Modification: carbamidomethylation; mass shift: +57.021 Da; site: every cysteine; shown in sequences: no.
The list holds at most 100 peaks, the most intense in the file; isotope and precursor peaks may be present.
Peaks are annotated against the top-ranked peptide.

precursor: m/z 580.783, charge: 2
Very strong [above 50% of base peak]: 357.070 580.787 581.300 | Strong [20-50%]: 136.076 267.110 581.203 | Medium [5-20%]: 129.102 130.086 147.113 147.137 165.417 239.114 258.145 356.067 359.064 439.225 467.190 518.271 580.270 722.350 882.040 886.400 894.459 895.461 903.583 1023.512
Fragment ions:
y1 +K 147.11
y3 +YE 439.23
y8 894.46
y9 +E 1023.51
b2 +HE 267.11
b4 +EA 467.19
b7 +IAA 722.35
y1-H2O 129.10
y1-NH3 130.09
y2-H2O 258.15
a2 239.11
prec(2+) 580.79
Y immonium 136.08
y8 M+1 895.46
Match: HEEAIAAYEK
Confidence: very strong, 99%
Also possible: none in contention
Modified residues: none | Chemical formula: C51H77N13O18 | Share of listed intensity explained: 55% | Residues whose order the peaks leave open: E3-A4, I5-A7, Y8-E9

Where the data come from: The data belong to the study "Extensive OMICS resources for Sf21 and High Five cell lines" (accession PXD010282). Organisms in this study: Spodoptera frugiperda and Trichoplusia ni. Recorded for this sample: strain: High Five; material: cells; extract: tryptic peptides, high pH reversed-phase prefractionated; method: MaxQuant Andromeda peak list, HCD FTMS. Cleavage enzyme: trypsin. Peaks come from MaxQuant's processed lists, in which most multiply charged fragments are given as 1+.